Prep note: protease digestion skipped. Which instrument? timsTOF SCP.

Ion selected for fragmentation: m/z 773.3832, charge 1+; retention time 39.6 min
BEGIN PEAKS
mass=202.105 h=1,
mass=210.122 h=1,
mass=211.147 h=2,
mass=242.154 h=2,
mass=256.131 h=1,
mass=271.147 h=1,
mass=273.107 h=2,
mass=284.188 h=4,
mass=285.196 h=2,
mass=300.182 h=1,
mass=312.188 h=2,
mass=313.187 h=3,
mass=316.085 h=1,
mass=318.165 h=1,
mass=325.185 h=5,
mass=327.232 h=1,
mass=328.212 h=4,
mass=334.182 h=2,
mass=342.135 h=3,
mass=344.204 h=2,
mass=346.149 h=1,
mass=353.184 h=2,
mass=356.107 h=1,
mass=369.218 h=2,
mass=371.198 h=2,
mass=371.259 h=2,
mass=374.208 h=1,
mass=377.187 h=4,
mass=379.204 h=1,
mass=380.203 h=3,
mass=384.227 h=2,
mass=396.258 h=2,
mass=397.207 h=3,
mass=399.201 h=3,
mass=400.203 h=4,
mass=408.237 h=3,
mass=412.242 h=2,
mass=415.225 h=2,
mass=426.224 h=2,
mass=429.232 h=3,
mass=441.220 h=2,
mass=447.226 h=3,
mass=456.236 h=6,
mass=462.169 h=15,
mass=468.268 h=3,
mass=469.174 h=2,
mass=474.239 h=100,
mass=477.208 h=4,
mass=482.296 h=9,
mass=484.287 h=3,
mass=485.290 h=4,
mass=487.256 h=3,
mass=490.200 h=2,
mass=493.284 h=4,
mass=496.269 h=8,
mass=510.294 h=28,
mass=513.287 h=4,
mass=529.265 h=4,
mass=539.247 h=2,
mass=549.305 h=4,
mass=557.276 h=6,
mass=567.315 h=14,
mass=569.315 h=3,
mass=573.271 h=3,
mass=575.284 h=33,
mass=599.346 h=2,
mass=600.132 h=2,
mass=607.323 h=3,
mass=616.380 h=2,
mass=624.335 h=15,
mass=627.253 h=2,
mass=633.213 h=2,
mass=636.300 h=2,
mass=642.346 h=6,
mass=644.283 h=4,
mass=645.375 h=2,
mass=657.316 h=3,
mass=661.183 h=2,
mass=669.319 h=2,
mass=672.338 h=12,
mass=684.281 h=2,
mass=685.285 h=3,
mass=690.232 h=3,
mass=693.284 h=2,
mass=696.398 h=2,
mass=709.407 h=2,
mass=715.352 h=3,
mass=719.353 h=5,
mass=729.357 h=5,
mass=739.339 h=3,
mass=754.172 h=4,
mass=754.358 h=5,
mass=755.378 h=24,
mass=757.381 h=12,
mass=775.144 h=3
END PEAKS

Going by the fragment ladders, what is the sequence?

The precursor has m/z 773.3832 and charge 1+, which gives a neutral mass of 772.376 Da.

y series, reading in from the C-terminus, initial value water plus a proton (19.018):
y 377.187: +358.169 = unidentified residues
y 474.239: +97.052 = P
y 575.284: +101.045 = T
y 672.338: +97.054 = P
Delta (MH+ - last y): 101.05 = T

b ladder as read from the N-terminus, with a proton (1.007) as the base:
b 397.207: +396.200 = unidentified residues
b 510.294: +113.087 = L/I
b 567.315: +57.021 = G
b 624.335: +57.020 = G
MH+ less water exceeds the last b ion by 131.04, corresponding to M

The peptide matched here is TPTPLGGM; its mass is calculated as 772.379 Da. The ladders do not distinguish L from I.

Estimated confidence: high, 99%
Fragment annotation: {"y4": 377.187, "y5": 474.239, "y6": 575.284, "y7": 672.338, "b4": 397.207, "b5": 510.294, "b6": 567.315, "b7": 624.335, "y6-H2O": 557.276, "b4-H2O": 379.204, "b6-H2O": 549.305, "a4": 369.218, "a5": 482.296, "p-H2O": 755.378, "int PL": 211.147, "int TPL": 312.188, "int PLGG": 325.185}